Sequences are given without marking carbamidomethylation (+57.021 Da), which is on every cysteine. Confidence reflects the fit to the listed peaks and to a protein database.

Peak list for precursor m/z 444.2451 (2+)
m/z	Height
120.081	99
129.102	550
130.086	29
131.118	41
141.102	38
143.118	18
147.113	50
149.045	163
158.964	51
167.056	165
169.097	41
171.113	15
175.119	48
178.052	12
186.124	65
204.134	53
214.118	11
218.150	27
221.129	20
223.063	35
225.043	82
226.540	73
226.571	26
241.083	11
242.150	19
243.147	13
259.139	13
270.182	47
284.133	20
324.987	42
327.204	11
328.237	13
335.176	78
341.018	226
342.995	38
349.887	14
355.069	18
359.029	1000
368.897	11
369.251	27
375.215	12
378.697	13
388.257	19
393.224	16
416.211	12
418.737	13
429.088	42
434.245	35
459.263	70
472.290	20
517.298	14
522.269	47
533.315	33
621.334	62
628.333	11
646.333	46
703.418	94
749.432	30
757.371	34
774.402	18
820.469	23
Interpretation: LQEEGLAK (0.90)
Elemental formula: C38H66N10O14; Calculated mass: 886.4760 Da; Precursor error: -0.4 ppm; Bond coverage: 6 of 7; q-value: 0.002; Protein match: FACT complex subunit (FOMPIDRAFT_1163429, S8FPE1); Position in protein: 515-522; Observed mass: 886.476 Da
Fragment matches: 129.10: y1-H2O, 147.11: y1, 757.37: y7-NH3, 130.09: y1-NH3, 218.15: y2, 388.26: y4, 242.15: b2, 774.40: y7, 517.30: y5, 378.70: y7-H2O++, 628.33: y6-H2O
Probable co-eluting peptide: GKGIVVMGK (2+, m/z 444.77): 186.12: b2, 204.13: y2, 243.15: b3, 335.18: y3, 434.25: y4, 533.32: y5, 703.42: y7

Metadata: The analysed material came from Fomitopsis pinicola. Digestion of the proteins employed trypsin. Spectrometer: Orbitrap Exploris 480.